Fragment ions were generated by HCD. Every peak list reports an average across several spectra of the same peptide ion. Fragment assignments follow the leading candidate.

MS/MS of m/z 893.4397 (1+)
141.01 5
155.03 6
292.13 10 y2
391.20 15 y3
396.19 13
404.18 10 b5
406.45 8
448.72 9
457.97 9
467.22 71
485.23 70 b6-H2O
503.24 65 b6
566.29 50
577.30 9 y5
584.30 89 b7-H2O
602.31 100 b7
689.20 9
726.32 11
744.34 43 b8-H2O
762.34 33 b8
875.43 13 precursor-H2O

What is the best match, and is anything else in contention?
SGTASVVC(cam)L
Match probability: 0.99

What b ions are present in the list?
b5, b6, b7 and b8.

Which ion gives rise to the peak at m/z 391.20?
m/z 391.20 corresponds to y3, i.e. the last 3 residues (VCL), charge 1+.

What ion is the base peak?
The m/z 602.31 peak is b7, meaning the first 7 residues (SGTASVV), charge 1+.